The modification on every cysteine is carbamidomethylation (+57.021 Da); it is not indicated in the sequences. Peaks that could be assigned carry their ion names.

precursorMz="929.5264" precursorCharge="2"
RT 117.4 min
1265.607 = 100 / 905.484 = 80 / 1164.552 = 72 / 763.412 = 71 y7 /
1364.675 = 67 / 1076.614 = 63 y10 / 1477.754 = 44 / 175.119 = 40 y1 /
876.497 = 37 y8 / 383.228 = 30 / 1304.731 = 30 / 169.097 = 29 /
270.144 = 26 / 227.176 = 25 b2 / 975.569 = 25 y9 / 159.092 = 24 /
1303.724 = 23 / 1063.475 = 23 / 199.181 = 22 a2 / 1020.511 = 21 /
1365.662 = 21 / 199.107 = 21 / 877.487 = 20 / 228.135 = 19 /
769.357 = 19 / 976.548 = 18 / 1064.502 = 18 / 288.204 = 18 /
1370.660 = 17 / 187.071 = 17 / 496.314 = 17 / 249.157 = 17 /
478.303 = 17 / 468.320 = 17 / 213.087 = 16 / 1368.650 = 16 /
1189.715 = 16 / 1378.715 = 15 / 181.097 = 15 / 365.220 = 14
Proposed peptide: LLAEQNLTVLPGSYLAR
Reliability: very strong, 99%
Mods: none
Elemental formula: C84H140N22O25
Calculated mass: 1857.0360 Da
Matched intensity: 24%
Cleavages seen: 6 of 16
From protein: Probable succinyldiaminopimelate aminotransferase protein (dapC, Q1LNG9)
Position in protein: 356-372
Protein's organism: Cupriavidus metallidurans
Observed mass: 1857.038 Da
Residues whose order the peaks leave open: A3-L7, P11-A16

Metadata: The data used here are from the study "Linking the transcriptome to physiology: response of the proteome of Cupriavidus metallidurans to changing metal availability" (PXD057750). Sample origin: Cupriavidus metallidurans CH34. Digestion protease: trypsin. Measured on Orbitrap Exploris 480 (HCD).